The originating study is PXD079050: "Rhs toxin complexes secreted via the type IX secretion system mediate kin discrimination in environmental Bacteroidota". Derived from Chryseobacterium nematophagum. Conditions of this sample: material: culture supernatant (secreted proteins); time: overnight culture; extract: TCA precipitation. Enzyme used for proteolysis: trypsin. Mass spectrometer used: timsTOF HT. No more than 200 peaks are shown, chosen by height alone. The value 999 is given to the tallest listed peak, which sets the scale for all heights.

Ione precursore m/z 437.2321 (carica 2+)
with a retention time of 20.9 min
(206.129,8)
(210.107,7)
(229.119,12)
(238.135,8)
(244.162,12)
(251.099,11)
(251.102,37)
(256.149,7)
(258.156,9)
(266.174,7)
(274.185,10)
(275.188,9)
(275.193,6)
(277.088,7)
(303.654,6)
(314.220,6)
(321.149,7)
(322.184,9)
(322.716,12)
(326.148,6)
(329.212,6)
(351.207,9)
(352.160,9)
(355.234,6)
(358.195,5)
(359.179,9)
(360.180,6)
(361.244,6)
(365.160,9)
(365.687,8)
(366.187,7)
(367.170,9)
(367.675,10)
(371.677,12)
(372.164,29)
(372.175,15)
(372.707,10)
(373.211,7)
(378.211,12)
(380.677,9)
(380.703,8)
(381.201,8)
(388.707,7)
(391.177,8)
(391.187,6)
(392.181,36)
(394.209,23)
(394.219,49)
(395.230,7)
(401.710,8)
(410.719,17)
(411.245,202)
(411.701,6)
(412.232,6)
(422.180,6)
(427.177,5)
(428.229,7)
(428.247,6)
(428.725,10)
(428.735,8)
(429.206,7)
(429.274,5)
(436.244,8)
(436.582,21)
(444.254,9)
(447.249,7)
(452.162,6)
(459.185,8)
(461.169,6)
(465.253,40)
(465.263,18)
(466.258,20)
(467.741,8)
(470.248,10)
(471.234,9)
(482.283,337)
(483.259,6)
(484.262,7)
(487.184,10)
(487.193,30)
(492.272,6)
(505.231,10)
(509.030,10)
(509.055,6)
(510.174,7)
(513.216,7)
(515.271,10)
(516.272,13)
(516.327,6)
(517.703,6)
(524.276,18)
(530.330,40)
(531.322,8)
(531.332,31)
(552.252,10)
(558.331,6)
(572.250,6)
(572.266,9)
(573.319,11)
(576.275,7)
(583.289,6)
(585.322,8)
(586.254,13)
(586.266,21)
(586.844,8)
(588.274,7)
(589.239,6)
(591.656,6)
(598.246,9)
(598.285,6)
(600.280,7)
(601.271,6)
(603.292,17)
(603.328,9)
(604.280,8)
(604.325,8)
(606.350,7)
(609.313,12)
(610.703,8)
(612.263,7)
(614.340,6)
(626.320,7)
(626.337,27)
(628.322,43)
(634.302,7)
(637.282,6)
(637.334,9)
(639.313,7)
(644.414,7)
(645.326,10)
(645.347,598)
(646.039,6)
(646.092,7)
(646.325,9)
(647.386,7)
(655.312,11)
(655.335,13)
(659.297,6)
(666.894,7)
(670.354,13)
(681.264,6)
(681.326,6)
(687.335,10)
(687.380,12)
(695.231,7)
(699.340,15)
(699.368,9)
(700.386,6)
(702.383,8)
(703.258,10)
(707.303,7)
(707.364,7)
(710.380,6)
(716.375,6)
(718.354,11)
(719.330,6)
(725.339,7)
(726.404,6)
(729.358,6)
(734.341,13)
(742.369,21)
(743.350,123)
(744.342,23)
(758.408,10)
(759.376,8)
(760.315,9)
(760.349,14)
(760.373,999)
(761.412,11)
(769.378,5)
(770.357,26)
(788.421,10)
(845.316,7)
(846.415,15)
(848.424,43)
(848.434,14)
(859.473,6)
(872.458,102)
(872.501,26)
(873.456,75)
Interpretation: IDYAHVR 99%
PTMs: none
Mass error: -0.9 ppm
Share of listed intensity explained: 62%
Bonds covered: 6 of 6
Explained peaks: 229.119 is b2, 274.185 is y2, 372.164 is internal-YAH, 372.175 is y6-NH3++, 392.181 is b3, 394.219 is y3-NH3, 411.245 is y3, 428.229 is prec-H2O++, 465.253 is y4-NH3, 466.258 is y4-NH3 isotope, 471.234 is internal-YAHV, 482.283 is y4, 487.193 is internal-DYAH, 600.280 is b5, 628.322 is y5-NH3, 645.347 is y5, 699.340 is b6, 742.369 is y6-H2O, 743.350 is y6-NH3, 760.373 is y6, 873.456 is prec